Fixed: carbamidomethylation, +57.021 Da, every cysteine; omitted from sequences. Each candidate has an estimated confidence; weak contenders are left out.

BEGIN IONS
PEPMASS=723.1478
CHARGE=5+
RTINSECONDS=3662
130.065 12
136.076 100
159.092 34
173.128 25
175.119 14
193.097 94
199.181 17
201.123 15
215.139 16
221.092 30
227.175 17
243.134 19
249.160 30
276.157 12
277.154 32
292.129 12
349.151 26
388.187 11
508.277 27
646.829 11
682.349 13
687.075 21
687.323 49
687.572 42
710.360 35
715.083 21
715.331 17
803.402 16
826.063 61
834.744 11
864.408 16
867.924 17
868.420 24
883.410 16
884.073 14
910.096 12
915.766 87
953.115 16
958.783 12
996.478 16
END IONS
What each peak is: 136.076 [imm Y]; 159.092 [imm W]; 173.128 [internal SL-CO]; 175.119 [y1+]; 193.097 [a2+]; 199.181 [internal LL-CO]; 201.123 [internal SL]; 215.139 [internal LE-CO]; 221.092 [b2+]; 227.175 [internal LL]; 243.134 [internal LE]; 249.160 [internal YL-CO]; 277.154 [internal YL]; 292.129 [internal YQ]; 349.151 [b3+]; 508.277 [y8++]; 710.360 [y12++]; 803.402 [y13++]; 826.063 [y19+++]; 864.408 [y20+++]; 867.924 [y14++]; 868.420 [y14++ iso1]; 883.410 [y21+++]; 915.766 [y22+++]; 958.783 [y23+++]; 996.478 [y24+++]
Plausible peptides:
1. GYQYLLEPGDFRHWN[Deamidated]EWGAFQ[Deamidated]PQMQSLRR - low
2. GYQYLLEPGDFRHWNEWGAFQ[Deamidated]PQMQSLRR via the M+1 peak - very low
Precursor neutral mass: 3610.703 Da

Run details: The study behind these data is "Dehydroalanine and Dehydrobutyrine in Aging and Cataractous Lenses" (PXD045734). Species: Homo sapiens. The study quantifies dehydroalanine and dehydrobutyrine modifications on human lens proteins as a function of donor age and age-related nuclear cataract. Lenses from donors of different age groups, with or without cataract, were dissected into regions and fractionated by solubility before label-free proteomics. Recorded for this sample: material: lens fiber cells; extract: urea-insoluble fraction; lens region: outer nucleus. Proteolytic enzyme: trypsin. How were the spectra acquired? On Q Exactive, using HCD.